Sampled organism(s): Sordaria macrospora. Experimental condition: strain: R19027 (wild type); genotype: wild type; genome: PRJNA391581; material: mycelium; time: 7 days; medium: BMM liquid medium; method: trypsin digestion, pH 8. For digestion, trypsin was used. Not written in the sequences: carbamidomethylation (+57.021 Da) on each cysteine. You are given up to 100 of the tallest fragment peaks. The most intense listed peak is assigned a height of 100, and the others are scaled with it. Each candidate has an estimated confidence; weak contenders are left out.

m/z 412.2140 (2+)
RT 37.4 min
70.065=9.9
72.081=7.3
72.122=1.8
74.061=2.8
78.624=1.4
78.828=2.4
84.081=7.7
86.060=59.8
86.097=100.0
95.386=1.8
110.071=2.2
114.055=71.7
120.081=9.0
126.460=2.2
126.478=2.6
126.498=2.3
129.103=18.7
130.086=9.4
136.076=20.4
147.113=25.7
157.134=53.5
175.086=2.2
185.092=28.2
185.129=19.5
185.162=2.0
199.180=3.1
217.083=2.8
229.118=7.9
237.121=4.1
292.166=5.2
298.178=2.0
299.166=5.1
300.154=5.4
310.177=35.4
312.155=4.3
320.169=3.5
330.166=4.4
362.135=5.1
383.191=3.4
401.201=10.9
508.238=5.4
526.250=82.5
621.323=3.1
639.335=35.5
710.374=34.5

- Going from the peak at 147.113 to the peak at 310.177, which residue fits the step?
  Here the gap is 163.064, a match for tyrosine (Y) with its residue mass of 163.063.

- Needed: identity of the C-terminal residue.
  Lysine (K).

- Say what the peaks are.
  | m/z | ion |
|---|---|
| 147.113 | y1 +K |
| 310.177 | y2 +Y |
| 526.250 | y4 +DT |
| 639.335 | y5 +L |
| 320.169 | y5++ |
| 710.374 | y6 +A |
| 114.055 | b1 +(ac)-A |
| 185.092 | b2 +A |
| 298.178 | b3 +L |
| 129.103 | y1-H2O |
| 130.086 | y1-NH3 |
| 292.166 | y2-H2O |
| 508.238 | y4-H2O |
| 621.323 | y5-H2O |
| 86.060 | a1 |
| 157.134 | AL-CO internal |
| 185.129 | AL internal |
| 217.083 | DT internal |
| 229.118 | LD internal |
| 300.154 | ALD internal |
| 312.155 | LDT-H2O internal |
| 330.166 | LDT internal |
| 401.201 | ALDT internal |
| 74.061 | T immonium |
| 84.081 | K-NH3 immonium |
| 86.097 | L/I immonium |
| 136.076 | Y immonium |

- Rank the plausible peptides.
  (ac)-AALDTYK [near certain]

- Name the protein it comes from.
  tRNA-binding domain-containing protein (SMACR_01042, A0A8S8ZTN3), residues 2 to 8.